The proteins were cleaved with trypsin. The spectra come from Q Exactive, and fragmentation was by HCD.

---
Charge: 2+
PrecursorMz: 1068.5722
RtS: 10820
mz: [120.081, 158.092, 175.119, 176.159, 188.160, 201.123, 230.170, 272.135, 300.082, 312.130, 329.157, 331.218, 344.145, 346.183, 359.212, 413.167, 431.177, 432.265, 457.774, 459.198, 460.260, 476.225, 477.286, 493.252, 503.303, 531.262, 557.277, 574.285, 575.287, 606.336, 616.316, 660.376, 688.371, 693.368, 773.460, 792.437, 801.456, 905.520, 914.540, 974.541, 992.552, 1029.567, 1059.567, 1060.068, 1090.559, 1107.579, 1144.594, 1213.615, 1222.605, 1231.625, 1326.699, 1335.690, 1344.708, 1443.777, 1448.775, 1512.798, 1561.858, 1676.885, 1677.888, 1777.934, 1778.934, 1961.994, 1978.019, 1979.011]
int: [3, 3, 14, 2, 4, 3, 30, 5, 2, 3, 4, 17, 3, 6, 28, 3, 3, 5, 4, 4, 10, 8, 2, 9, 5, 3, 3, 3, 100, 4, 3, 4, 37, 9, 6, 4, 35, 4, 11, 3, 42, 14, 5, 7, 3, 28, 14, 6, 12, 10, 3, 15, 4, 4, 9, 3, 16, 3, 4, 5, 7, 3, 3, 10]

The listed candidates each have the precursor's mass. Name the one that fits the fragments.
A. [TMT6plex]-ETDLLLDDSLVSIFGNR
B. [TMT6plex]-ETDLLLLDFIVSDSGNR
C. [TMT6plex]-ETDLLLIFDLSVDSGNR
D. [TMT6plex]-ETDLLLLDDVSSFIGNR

Selected: A, [TMT6plex]-ETDLLLDDSLVSIFGNR. Per candidate, the matched b and y ions number 26 for A, 15 for B, 15 for C and 19 for D.

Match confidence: 0.99
Peak annotations:
120.081: immonium F
158.092: y1-NH3
175.119: y1
201.123: int. SL
230.170: whole tag
272.135: y2-NH3
329.157: y3-NH3
331.218: a1
344.145: int. LDD
346.183: y3
359.212: b1
431.177: int. LDDS
432.265: a2
460.260: b2
476.225: y4-NH3
493.252: y4
557.277: b3-H2O
575.287: b3
606.336: y5
660.376: a4
688.371: b4
693.368: y6
773.460: a5
792.437: y7
801.456: b5
905.520: y8
914.540: b6
974.541: y9-H2O
992.552: y9
1029.567: b7
1059.567: precursor-H2O²⁺
1060.068: precursor-NH3²⁺
1090.559: y10-NH3
1107.579: y10
1144.594: b8
1213.615: b9-H2O
1222.605: y11
1231.625: b9
1326.699: b10-H2O
1335.690: y12
1344.708: b10
1443.777: b11
1448.775: y13
1512.798: b12-H2O
1561.858: y14
1676.885: y15
1677.888: y15 iso1
1777.934: y16
1778.934: y16 iso1